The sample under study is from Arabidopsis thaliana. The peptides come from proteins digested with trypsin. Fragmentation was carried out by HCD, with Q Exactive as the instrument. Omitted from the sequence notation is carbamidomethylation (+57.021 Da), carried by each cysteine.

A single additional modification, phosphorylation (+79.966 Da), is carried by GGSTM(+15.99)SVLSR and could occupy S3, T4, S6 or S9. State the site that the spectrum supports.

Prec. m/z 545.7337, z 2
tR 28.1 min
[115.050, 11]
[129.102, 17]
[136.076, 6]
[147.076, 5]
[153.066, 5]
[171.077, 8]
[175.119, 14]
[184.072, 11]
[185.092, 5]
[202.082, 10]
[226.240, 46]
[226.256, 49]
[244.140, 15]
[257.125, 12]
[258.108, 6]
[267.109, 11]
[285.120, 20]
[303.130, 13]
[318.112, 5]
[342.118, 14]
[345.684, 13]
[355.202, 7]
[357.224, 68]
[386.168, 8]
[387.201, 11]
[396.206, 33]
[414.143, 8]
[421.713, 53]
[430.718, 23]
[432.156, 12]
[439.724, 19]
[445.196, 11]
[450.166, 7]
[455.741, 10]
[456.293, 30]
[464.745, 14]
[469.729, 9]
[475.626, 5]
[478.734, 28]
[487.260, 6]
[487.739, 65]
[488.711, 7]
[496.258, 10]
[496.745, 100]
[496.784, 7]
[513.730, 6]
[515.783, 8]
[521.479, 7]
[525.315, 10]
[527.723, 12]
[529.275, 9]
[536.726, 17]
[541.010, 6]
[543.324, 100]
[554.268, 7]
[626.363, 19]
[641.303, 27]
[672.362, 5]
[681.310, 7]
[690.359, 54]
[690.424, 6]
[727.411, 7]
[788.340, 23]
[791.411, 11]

It is S9, and not S6, that fits y2 at 342.118 and y4 at 554.268. The ions y2 at 342.118, y5 at 641.303 and y6 at 788.340 fit S9 and not T4. Looking at y2 at 342.118, y5 at 641.303 and y6 at 788.340, the match is with S9, not with S3. Site: S9. Peptide: GGSTM(+15.99)SVLS(+79.97)R.

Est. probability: 0.99
Matched peaks: 175.119 [y1 +R], 342.118 [y2 +S(+79.97)], 554.268 [y4 +VL], 641.303 [y5 +S], 788.340 [y6 +M(+15.99)], 445.196 [y7(2+) +T], 488.711 [y8(2+) +S], 115.050 [b2 +GG], 202.082 [b3 +S], 303.130 [b4 +T], 450.166 [b5 +M(+15.99)], 244.140 [y2-98], 357.224 [y3-98], 456.293 [y4-98], 543.324 [y5-98], 690.359 [y6-98], 345.684 [y6-98(2+)], 791.411 [y7-98], 396.206 [y7-98(2+)], 439.724 [y8-98(2+)], 184.072 [b3-18], 285.120 [b4-18], 386.168 [b5-64], 432.156 [b5-18], 496.745 [p-98(2+)], 536.726 [p-18(2+)]